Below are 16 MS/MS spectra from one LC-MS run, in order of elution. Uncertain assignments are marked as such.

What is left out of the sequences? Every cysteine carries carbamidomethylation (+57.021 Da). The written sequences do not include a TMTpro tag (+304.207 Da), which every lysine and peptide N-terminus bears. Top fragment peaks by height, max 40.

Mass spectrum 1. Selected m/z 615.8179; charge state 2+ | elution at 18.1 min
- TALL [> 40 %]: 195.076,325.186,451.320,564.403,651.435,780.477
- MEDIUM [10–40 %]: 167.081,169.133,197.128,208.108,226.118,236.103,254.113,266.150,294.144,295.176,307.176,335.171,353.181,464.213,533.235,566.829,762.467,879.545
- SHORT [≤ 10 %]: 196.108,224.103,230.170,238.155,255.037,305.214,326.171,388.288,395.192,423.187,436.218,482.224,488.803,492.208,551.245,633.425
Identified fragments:
mz,ion
464.213,y(4)
551.245,y(5)
533.235,y(5)-H2O
305.214,whole tag
Leading candidate: DFLSSSDR
Estimated confidence: fairly high, 90%

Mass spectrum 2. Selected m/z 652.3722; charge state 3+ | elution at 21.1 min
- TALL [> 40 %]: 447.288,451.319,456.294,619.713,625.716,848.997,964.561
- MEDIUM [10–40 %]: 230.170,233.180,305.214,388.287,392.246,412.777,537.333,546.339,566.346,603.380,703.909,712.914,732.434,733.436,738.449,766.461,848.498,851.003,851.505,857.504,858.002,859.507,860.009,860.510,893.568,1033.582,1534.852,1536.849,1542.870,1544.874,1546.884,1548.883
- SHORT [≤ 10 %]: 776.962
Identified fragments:
mz,ion
451.319,y(1)
566.346,y(2)
766.461,y(4)
964.561,y(6)
392.246,b(1)
412.777,b(2)^2+
1033.582,y(7)-H3PO4
893.568,b(3)-H3PO4
447.288,b(3)-H3PO4^2+
546.339,b(5)-H3PO4^2+
703.909,b(8)-H3PO4^2+
619.713,parent-H3PO4^3+
305.214,whole tag
Leading candidate: SKS[Phospho]PTISDK
Estimated confidence: high, 98%

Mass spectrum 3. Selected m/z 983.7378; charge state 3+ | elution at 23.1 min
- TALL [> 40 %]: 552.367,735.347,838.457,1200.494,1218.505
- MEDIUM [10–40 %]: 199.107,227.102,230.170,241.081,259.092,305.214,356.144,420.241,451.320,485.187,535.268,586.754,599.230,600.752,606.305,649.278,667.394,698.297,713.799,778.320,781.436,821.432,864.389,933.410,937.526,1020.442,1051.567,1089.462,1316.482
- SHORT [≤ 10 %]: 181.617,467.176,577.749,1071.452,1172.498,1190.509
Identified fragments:
mz,ion
451.320,y(1)
552.367,y(2)
667.394,y(3)
781.436,y(4)
838.457,y(5)
937.526,y(6)
1051.567,y(7)
420.241,b(1)
535.268,b(2)
606.305,b(3)
735.347,b(4)
864.389,b(5)
821.432,y(5)-NH3
933.410,b(6)-H3PO4
1020.442,b(7)-H3PO4
1316.482,b(9)-H3PO4
199.107,int EP-CO
227.102,int EP
241.081,int EE-H2O
259.092,int EE
356.144,int EPE
485.187,int EPEE
599.230,int PEEEN
698.297,int PEEENV
305.214,whole tag
Leading candidate: DDAEES[Phospho]SS[Phospho]EPEEENVGNDTK
Estimated confidence: medium, 70%
Also possible: DDAEESS[Phospho]S[Phospho]EPEEENVGNDTK - very low, 25%; DDAEES[Phospho]S[Phospho]SEPEEENVGNDTK - very low, 5%
The doubt is over which residue is modified.

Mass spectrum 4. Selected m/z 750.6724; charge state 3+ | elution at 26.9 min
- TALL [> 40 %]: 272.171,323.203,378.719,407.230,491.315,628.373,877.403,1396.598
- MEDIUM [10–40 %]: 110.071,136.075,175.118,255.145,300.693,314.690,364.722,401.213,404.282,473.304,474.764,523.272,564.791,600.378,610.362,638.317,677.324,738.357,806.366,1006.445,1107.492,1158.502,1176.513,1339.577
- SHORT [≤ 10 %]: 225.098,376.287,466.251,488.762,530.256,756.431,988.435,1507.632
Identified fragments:
mz,ion
175.118,y(1)
272.171,y(2)
401.213,y(3)
530.256,y(4)
677.324,y(5)
806.366,y(6)
877.403,y(7)
1006.445,y(8)
1107.492,y(9)
404.282,b(1)
491.315,b(2)
628.373,b(3)
314.690,b(3)^2+
756.431,b(4)
378.719,b(4)^2+
407.230,b(5)^2+
488.762,b(6)^2+
255.145,y(2)-NH3
988.435,y(8)-H2O
1176.513,y(10)-H3PO4
1339.577,y(11)-H3PO4
1396.598,y(12)-H3PO4
473.304,b(2)-H2O
610.362,b(3)-H2O
523.272,b(7)-H3PO4^2+
638.317,b(9)-H3PO4^2+
738.357,b(11)-H3PO4^2+
376.287,a(1)
600.378,a(3)
225.098,int SH
110.071,H immonium
136.075,Y immonium
Leading candidate: VSHQGYS[Phospho]TEAEFEEPR
Estimated confidence: high, 99%

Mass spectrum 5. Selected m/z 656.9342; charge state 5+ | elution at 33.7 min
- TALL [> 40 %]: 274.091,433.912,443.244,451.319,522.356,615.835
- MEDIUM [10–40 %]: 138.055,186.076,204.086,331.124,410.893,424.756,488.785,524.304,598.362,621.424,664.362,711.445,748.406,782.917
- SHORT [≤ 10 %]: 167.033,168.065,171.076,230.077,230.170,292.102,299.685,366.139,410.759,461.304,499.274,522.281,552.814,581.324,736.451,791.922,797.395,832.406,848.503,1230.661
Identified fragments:
mz,ion
451.319,y(1)
522.356,y(2)
621.424,y(3)
736.451,y(4)
461.304,b(2)
598.362,b(3)
299.685,b(3)^2+
711.445,b(4)
848.503,b(5)
424.756,b(5)^2+
488.785,b(6)^2+
524.304,b(7)^2+
552.814,b(8)^2+
581.324,b(9)^2+
797.395,b(13)^2+
1230.661,b(10)-H3PO4
615.835,b(10)-H3PO4^2+
664.362,b(11)-H3PO4^2+
748.406,b(13)-H3PO4^2+
791.922,b(14)-H3PO4^2+
230.077,int ND
331.124,int TND
Leading candidate: GVHIHQAGGS[Phospho]PPASSTSSSSLTNDVAK
Estimated confidence: high, 99%

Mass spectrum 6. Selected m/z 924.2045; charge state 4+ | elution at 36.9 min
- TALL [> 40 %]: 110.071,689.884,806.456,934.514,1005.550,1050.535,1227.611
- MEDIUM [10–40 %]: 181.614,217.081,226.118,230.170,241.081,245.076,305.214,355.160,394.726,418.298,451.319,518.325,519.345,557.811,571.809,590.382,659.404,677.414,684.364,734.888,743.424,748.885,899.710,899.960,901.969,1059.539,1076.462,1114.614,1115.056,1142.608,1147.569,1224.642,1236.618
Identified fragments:
mz,ion
451.319,y(1)
743.424,y(3)
418.298,b(1)
519.345,b(2)
590.382,b(3)
677.414,b(4)
806.456,b(5)
934.514,b(6)
1005.550,b(7)
1142.608,b(8)
571.809,b(8)^2+
684.364,b(10)^2+
748.885,b(11)^2+
689.884,y(9)-H3PO4^2+
901.969,y(13)-H3PO4^2+
1050.535,y(16)-H3PO4^2+
1115.056,y(17)-H3PO4^2+
659.404,b(4)-H2O
1114.614,a(8)
899.710,parent-H3PO4^4+
217.081,int SE
226.118,int PQ
355.160,int PQE
110.071,H immonium
305.214,whole tag
899.960,parent-H3PO4^4+ M+1
Leading candidate: LTASEQAHPQEPAESAHEPRLS[Phospho]AEYEK
Estimated confidence: fairly high, 85%
Also possible: LTASEQAHPQEPAES[Phospho]AHEPRLSAEYEK - very low, 15%
The doubt is over which residue is modified.

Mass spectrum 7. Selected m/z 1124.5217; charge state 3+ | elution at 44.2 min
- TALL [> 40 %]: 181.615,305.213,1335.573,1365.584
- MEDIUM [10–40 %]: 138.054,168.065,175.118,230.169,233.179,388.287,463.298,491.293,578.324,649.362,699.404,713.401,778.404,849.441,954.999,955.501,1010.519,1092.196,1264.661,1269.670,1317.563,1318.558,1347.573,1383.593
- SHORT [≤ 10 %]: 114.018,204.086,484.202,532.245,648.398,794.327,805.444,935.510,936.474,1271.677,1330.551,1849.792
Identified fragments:
mz,ion
175.118,y(1)
491.293,b(1)
578.324,b(2)
649.362,b(3)
778.404,b(4)
849.441,b(5)
936.474,b(6)
713.401,b(8)^2+
805.444,b(10)^2+
954.999,b(13)^2+
532.245,y(5)-H3PO4
794.327,y(7)-H3PO4
1365.584,y(14)-H3PO4
463.298,a(1)
484.202,int PSPSD
648.398,int ASGK
305.213,whole tag
955.501,b(13)^2+ M+1
Leading candidate: WSAEASGKPSPSDPGSGTATMMNSSS[Phospho]R
Estimated confidence: very low, 35%
Also possible: WSAEASGKPSPSDPGSGTATMMNS[Phospho]SSR - very low, 30%; WSAEASGKPSPSDPGSGTATMMNSS[Phospho]SR - very low, 20%
The doubt is over which residue is modified.

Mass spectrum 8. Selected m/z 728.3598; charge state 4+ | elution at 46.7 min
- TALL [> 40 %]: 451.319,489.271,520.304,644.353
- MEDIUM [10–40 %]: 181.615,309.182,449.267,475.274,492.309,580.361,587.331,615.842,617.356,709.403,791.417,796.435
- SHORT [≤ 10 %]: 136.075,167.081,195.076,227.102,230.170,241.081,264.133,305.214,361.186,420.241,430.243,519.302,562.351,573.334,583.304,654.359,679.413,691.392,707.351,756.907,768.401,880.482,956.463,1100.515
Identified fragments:
mz,ion
451.319,y(1)
580.361,y(2)
709.403,y(3)
796.435,y(4)
956.463,y(5)
1100.515,y(7)
449.267,b(2)
520.304,b(3)
617.356,b(4)
562.351,y(2)-H2O
691.392,y(3)-H2O
880.482,b(7)-H3PO4
492.309,a(3)
305.214,whole tag
Leading candidate: SGAPPPS[Phospho]PPVGGPAGSLGSCSEEK
Estimated confidence: fairly high, 90%

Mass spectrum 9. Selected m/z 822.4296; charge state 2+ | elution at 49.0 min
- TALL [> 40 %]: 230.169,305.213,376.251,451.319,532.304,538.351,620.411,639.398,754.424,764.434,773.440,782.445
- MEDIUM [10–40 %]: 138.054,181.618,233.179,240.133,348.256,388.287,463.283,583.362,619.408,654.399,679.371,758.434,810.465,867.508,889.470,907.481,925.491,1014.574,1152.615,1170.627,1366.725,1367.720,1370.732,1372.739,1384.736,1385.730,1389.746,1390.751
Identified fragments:
mz,ion
451.319,y(1)
538.351,y(2)
639.398,y(3)
754.424,y(4)
867.508,y(5)
1014.574,y(6)
376.251,b(1)
463.283,b(2)
1170.627,y(8)-H3PO4
532.304,b(3)-H3PO4
679.371,b(4)-H3PO4
907.481,b(6)-H3PO4
348.256,a(1)
773.440,parent-H3PO4^2+
305.213,whole tag
Leading candidate: ASS[Phospho]FLDTSK
Estimated confidence: high, 99%

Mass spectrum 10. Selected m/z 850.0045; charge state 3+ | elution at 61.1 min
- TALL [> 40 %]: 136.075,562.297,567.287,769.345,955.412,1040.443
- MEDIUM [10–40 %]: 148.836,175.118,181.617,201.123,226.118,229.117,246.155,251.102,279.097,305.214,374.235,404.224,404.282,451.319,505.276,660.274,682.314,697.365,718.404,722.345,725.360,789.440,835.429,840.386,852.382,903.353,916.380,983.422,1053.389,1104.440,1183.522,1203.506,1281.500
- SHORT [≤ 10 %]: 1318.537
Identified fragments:
mz,ion
175.118,y(1)
246.155,y(2)
404.224,y(4)
567.287,y(5)
682.314,y(6)
769.345,y(7)
916.380,y(8)
1104.440,y(10)
660.274,b(3)
1053.389,b(6)
1281.500,b(8)
852.382,y(8)-CH4SO
983.422,y(9)-CH4SO
1040.443,y(10)-CH4SO
1203.506,y(11)-CH4SO
1318.537,y(12)-CH4SO
505.276,b(2)-H3PO4
562.297,b(3)-H3PO4
725.360,b(4)-H3PO4
840.386,b(5)-H3PO4
955.412,b(6)-H3PO4
1183.522,b(8)-H3PO4
201.123,int DL-CO
229.117,int DL
251.102,int YD-CO
279.097,int YD
136.075,Y immonium
305.214,whole tag
Leading candidate: S[Phospho]MGYDDLDYGMM[Oxidation]SDYGTAR
Estimated confidence: fairly high, 95%

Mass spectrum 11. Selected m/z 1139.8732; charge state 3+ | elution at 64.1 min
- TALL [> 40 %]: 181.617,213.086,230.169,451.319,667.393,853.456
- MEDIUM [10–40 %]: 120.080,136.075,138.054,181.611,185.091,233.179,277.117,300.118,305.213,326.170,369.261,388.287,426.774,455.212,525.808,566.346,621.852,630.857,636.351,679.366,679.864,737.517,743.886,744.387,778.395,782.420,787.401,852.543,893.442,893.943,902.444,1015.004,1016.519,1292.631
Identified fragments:
mz,ion
451.319,y(1)
566.346,y(2)
667.393,y(3)
782.420,y(4)
853.456,y(5)
1016.519,y(6)
1292.631,y(8)
737.517,b(1)
369.261,b(1)^2+
852.543,b(2)
426.774,b(2)^2+
525.808,b(4)-H3PO4^2+
679.366,b(7)-H3PO4^2+
743.886,b(8)-H3PO4^2+
787.401,b(9)-H3PO4^2+
893.442,b(11)-H3PO4^2+
185.091,int SP
213.086,int PD
277.117,int EF
300.118,int SPD
326.170,int PDL
455.212,int PDLE
120.080,F immonium
136.075,Y immonium
305.213,whole tag
679.864,b(7)-H3PO4^2+ M+1
744.387,b(8)-H3PO4^2+ M+1
893.943,b(11)-H3PO4^2+ M+1
Leading candidate: KDS[Phospho]EGYSESPDLEFEYADTDK
Estimated confidence: fairly high, 90%
Also possible: KDSEGYS[Phospho]ESPDLEFEYADTDK - very low, 5%
The doubt is over which residue is modified.

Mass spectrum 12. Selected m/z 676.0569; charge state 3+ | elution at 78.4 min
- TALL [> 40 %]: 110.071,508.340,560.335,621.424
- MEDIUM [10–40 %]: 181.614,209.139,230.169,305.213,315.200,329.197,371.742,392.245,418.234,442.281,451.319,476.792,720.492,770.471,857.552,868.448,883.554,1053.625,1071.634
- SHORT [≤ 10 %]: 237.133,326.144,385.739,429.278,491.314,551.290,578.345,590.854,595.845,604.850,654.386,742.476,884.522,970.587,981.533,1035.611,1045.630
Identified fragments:
mz,ion
451.319,y(1)
508.340,y(2)
621.424,y(3)
720.492,y(4)
857.552,y(5)
429.278,y(5)^2+
1045.630,y(7)
392.245,b(1)
491.314,b(2)
868.448,b(5)
981.533,b(6)
560.335,b(3)-H3PO4
770.471,b(5)-H3PO4
883.554,b(6)-H3PO4
970.587,b(7)-H3PO4
1071.634,b(8)-H3PO4
604.850,b(9)-H3PO4^2+
654.386,b(10)-H3PO4^2+
209.139,int HV-CO
237.133,int HV
326.144,int STH
110.071,H immonium
305.213,whole tag
Leading candidate: SVS[Phospho]PLLSTHVLGK
Estimated confidence: high, 99%

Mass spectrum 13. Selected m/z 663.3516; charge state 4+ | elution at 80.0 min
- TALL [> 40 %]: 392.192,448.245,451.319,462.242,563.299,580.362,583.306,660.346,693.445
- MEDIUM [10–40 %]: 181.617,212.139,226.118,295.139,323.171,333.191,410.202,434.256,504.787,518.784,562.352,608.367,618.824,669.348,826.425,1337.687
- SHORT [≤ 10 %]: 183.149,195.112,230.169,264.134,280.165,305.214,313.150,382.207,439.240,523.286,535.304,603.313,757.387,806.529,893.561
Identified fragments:
mz,ion
451.319,y(1)
580.362,y(2)
693.445,y(3)
806.529,y(4)
893.561,y(5)
608.367,y(8)^2+
434.256,b(1)
563.299,b(2)
660.346,b(3)
562.352,y(2)-H2O
826.425,b(5)-H3PO4
1337.687,b(10)-H3PO4
535.304,a(2)
195.112,int PP
226.118,int PQ
295.139,int PQS-H2O
313.150,int PQS
323.171,int PPQ
410.202,int PPQS
523.286,int PPQSL
305.214,whole tag
Leading candidate: EEPPS[Phospho]PIEATPPQSLLEK
Estimated confidence: high, 99%

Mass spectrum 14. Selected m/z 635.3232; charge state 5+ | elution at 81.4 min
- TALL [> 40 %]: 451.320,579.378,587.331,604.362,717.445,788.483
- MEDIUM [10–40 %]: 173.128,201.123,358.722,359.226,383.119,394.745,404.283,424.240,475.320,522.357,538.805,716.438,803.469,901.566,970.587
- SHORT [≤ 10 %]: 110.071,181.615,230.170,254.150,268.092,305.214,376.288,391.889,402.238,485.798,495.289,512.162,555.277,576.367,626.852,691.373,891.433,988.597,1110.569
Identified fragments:
mz,ion
451.320,y(1)
522.357,y(2)
579.378,y(3)
716.438,y(4)
358.722,y(4)^2+
803.469,y(5)
402.238,y(5)^2+
495.289,y(7)^2+
538.805,y(8)^2+
587.331,y(9)^2+
391.889,y(9)^3+
424.240,y(10)^3+
404.283,b(1)
475.320,b(2)
604.362,b(3)
717.445,b(4)
788.483,b(5)
901.566,b(6)
988.597,b(7)
626.852,y(10)-H2O^2+
691.373,y(11)-H2O^2+
970.587,b(7)-H2O
376.288,a(1)
576.367,a(3)
173.128,int LS-CO
201.123,int LS
555.277,int PPSSVS
110.071,H immonium
305.214,whole tag
Leading candidate: VAELALSLS[Phospho]STSDDEPPSSVSHGAK
Estimated confidence: very low, 25%
Also possible: VAELALSLSSTSDDEPPS[Phospho]SVSHGAK - very low, 20%; VAELALSLSS[Phospho]TSDDEPPSSVSHGAK - very low, 15%; VAELALSLSSTS[Phospho]DDEPPSSVSHGAK - very low, 15%; other - very low, 25%
The doubt is over which residue is modified.

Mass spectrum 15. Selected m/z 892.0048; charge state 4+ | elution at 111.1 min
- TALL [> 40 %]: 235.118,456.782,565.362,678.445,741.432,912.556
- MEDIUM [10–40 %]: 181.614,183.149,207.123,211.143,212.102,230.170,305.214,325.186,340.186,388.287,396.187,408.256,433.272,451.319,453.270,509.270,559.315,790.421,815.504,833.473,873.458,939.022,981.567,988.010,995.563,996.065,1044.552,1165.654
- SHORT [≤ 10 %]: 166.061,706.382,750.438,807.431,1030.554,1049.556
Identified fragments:
mz,ion
451.319,y(1)
565.362,y(2)
678.445,y(3)
815.504,y(4)
408.256,y(4)^2+
912.556,y(5)
456.782,y(5)^2+
433.272,b(1)
790.421,b(8)^2+
988.010,b(12)^2+
1044.552,b(13)^2+
559.315,b(3)-H3PO4
706.382,b(4)-H3PO4
807.431,b(5)-H3PO4
1049.556,b(7)-H3PO4
741.432,b(8)-H3PO4^2+
833.473,b(10)-H3PO4^2+
873.458,b(10)-H2O^2+
939.022,b(12)-H3PO4^2+
995.563,b(13)-H3PO4^2+
183.149,int IP-CO
207.123,int PH-CO
211.143,int IP
212.102,int PN
235.118,int PH
325.186,int PNI
340.186,int PIE
396.187,int PSPN
453.270,int IPIE
509.270,int PSPNI
305.214,whole tag
996.065,b(13)-H3PO4^2+ M+1
Leading candidate: QGS[Phospho]FTIEKPSPNIPIELIPHINK
Estimated confidence: fairly high, 95%
Also possible: QGSFT[Phospho]IEKPSPNIPIELIPHINK - very low, 5%
The doubt is over which residue is modified.

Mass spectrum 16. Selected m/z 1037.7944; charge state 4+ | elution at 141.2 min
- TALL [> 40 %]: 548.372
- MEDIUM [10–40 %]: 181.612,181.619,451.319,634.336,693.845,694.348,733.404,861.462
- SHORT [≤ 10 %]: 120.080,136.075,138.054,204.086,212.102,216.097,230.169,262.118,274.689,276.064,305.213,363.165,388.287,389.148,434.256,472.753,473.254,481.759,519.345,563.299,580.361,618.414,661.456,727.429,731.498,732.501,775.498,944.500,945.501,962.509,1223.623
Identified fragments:
mz,ion
451.319,y(1)
548.372,y(2)
274.689,y(2)^2+
661.456,y(3)
775.498,y(4)
434.256,b(1)
563.299,b(2)
634.336,b(3)
733.404,b(4)
861.462,b(5)
962.509,b(6)
1223.623,b(8)
944.500,b(6)-H2O
212.102,int PN
216.097,int NT
262.118,int FN
276.064,int CD
363.165,int TFN
389.148,int LCD
120.080,F immonium
136.075,Y immonium
305.213,whole tag
945.501,b(6)-H2O M+1
Leading candidate: EEAVQTFNYLCDLIESNHPIVLGPNNTNLPK
Estimated confidence: fairly high, 90%

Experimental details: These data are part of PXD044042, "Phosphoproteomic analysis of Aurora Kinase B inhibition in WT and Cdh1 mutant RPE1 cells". Sample species: Homo sapiens. The study asks how inhibition of Aurora kinase B with barasertib changes protein phosphorylation in wild-type and Cdh1 mutant RPE1 cells. Conditions were multiplexed with TMT16 labelling, and phosphopeptides were enriched and analysed; both runs hold the pooled labelled mix. Conditions of this sample: strain: RPE1; material: cells; tmt mix: wild type and Cdh1 mutant, barasertib and untreated. Digestion: trypsin. Tandem mass spectra were obtained on Orbitrap Eclipse by means of HCD fragmentation.